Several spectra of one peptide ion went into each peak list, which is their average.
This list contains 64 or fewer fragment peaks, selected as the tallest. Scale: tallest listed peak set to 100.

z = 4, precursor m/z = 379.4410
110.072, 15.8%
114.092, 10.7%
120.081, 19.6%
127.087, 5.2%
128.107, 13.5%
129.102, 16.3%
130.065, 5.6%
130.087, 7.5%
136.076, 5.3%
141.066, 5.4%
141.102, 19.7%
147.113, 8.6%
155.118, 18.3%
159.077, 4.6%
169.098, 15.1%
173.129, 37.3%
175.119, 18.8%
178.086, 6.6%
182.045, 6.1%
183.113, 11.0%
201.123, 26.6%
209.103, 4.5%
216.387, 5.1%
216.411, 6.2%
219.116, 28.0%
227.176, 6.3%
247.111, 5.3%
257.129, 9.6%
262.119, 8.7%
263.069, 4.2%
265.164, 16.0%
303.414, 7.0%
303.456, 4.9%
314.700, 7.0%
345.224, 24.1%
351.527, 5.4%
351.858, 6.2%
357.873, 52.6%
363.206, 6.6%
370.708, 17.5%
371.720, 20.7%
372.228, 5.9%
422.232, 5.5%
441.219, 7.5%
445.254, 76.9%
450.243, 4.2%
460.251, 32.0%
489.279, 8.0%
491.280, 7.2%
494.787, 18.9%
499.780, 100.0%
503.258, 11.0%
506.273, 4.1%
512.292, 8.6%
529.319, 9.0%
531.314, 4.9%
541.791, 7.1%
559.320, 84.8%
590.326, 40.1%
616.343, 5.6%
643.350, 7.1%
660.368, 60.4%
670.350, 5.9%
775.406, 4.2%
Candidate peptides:
1. ADM(+15.99)VAHVFHSVASK - 90%
Modified residues: oxidation on M3
Monoisotopic mass: 1513.7347 Da
Explained intensity: 9%
Bonds covered: 5 of 13
Protein: Ubiquinone/menaquinone biosynthesis C-methyltransferase UbiE (ubiE, P0A887)
Position in protein: 22-35
Order taken from the database: A1-V4, H6-V7, F8-H9, S10-S13
Explained peaks: y1 +K = 147.113, y5 = 491.280, y7 +FH = 775.406, y9^2+ +HV = 506.273, y10^2+ +A = 541.791, y1-H2O = 129.102, y1-NH3 = 130.087, a2 = 159.077, immonium H = 110.072, immonium F = 120.081

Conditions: Biological source: Escherichia coli. Frag. method: HCD.